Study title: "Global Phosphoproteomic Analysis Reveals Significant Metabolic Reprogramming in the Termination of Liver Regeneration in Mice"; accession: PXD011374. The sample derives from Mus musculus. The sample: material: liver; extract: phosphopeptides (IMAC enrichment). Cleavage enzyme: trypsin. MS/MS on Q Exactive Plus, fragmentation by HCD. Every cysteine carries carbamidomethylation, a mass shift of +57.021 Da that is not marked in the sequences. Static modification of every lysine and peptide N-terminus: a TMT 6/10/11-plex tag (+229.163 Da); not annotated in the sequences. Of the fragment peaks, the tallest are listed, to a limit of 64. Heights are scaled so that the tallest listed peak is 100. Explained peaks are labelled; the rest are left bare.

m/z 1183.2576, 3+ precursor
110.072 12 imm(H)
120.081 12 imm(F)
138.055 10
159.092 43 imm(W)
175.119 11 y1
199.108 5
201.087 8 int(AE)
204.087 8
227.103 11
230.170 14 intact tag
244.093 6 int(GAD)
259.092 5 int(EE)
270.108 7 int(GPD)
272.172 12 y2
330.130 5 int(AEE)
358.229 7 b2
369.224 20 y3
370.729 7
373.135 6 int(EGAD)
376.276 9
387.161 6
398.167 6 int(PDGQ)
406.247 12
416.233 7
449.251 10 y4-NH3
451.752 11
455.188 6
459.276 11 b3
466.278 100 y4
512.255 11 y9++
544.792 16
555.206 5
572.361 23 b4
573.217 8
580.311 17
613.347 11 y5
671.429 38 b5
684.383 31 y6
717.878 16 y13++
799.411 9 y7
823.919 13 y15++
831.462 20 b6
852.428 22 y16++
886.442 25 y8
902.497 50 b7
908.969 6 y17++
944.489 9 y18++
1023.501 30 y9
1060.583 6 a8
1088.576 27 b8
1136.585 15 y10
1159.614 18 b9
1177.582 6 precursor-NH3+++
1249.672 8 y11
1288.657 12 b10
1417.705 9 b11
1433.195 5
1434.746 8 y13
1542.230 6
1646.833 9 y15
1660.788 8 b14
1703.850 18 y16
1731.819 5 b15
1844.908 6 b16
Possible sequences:
1. GATLVCAWAEEGADALGPDGQLLHSDAFPPPR: 99%
PTMs: only the fixed ones
Formula: C154[13C]4H240N41[15N]O49S
Theoretical neutral mass: 3546.7405 Da
Intensity explained: 84%
Cleavages seen: 26 of 31
Protein match: Ketohexokinase (Khk, P97328)
Residues: 218-249
Organism: Mus musculus
Residues the ladder does not order: G1-A2, G12-D14, P18-D19, G20-Q21